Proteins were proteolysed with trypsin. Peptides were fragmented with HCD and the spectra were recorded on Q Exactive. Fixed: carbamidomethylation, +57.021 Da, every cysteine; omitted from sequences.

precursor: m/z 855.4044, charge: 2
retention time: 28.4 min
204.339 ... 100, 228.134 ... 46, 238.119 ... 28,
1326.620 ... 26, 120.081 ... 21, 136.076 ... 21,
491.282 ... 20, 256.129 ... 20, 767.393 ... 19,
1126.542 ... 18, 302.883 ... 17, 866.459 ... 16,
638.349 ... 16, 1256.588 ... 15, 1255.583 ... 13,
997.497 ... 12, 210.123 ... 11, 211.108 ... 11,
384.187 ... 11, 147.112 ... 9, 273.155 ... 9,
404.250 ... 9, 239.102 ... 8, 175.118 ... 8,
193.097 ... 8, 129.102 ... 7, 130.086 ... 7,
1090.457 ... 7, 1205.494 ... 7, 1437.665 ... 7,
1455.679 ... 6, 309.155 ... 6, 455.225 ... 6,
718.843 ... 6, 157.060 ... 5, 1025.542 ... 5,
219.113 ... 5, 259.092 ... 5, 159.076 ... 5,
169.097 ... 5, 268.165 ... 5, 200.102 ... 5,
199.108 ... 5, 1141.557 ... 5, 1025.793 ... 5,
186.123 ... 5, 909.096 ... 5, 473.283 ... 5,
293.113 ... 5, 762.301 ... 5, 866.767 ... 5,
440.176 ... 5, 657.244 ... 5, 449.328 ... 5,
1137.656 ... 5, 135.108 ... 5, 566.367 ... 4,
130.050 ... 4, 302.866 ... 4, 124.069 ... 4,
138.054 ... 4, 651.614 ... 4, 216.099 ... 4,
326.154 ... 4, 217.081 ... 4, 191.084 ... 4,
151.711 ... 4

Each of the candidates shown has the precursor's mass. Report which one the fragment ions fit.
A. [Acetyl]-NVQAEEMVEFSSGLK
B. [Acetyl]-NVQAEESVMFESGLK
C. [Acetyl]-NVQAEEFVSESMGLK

A

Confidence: 0.85
Labelled peaks: 147.11 = y1; 404.25 = y4; 491.28 = y5; 638.35 = y6; 767.39 = y7; 866.46 = y8; 997.50 = y9; 1126.54 = y10; 1255.58 = y11; 1326.62 = y12; 157.06 = b1; 256.13 = b2; 384.19 = b3; 455.23 = b4; 129.10 = y1-H2O; 130.09 = y1-NH3; 1437.67 = y13-NH3; 718.84 = y13-H2O^2; 238.12 = b2-H2O; 239.10 = b2-NH3; 228.13 = a2; 200.10 = internal-QA; 259.09 = internal-EE; 120.08 = imm F; 1256.59 = y11 iso1